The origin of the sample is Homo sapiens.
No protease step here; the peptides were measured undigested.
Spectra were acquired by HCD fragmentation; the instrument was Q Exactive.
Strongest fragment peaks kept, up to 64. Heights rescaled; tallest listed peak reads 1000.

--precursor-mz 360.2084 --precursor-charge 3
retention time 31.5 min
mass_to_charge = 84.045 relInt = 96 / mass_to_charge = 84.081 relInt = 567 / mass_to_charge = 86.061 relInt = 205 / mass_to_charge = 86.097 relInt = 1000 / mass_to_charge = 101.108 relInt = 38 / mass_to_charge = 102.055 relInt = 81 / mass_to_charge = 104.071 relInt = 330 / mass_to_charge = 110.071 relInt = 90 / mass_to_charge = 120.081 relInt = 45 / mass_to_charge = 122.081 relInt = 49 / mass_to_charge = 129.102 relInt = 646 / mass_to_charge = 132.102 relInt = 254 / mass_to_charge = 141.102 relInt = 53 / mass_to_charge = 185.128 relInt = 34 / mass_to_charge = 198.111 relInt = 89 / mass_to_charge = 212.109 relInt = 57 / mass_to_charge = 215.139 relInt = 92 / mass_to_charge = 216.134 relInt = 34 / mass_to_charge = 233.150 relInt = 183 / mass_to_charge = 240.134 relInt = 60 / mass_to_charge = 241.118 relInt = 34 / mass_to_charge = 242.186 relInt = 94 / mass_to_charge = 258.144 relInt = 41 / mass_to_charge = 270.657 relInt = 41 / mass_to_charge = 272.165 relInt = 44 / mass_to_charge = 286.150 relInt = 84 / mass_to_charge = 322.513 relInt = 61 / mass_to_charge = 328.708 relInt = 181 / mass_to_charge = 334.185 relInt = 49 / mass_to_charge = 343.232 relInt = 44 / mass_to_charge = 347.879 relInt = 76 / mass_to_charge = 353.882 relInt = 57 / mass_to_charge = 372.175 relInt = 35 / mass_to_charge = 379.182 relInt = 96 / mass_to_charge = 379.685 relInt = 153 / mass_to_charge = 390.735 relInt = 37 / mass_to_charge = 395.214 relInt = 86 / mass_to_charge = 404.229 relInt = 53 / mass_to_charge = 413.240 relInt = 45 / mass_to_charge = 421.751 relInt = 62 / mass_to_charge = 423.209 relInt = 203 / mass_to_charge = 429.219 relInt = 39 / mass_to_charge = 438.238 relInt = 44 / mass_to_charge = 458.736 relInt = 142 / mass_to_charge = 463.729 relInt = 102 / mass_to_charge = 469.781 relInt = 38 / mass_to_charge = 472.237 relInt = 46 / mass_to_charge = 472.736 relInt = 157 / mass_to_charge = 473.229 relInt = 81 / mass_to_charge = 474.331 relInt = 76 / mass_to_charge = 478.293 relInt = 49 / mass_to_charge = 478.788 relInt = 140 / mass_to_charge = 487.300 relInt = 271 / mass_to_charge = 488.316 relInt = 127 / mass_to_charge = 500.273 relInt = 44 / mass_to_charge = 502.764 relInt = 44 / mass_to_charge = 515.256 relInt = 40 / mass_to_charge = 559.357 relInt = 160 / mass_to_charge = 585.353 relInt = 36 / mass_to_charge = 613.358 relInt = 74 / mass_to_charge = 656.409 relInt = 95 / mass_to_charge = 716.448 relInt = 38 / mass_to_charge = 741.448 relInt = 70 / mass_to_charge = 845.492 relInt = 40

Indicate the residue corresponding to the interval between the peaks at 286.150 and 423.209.
gap=137.059; residue=histidine (H); residue mass=137.059

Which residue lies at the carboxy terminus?
It is leucine or isoleucine (L/I).

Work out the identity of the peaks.
84.05 → imm(E-H2O)
86.10 → imm(L/I)
102.06 → imm(E)
110.07 → imm(H)
132.10 → y1
212.11 → b3^2
286.15 → b2
328.71 → y6^2
395.21 → a3
423.21 → b3
488.32 → y4
559.36 → y5
656.41 → y6

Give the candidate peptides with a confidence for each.
1. REHPALRSL 99%

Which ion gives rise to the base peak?
That peak, m/z 86.097, is imm(L/I): the immonium ion of leucine or isoleucine.

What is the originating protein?
Catechol O-methyltransferase domain-containing protein 1 (COMTD1, Q86VU5), residues 64 to 72.

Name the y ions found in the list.
y1, y4, y5 and y6.

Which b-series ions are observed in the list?
b2 and b3.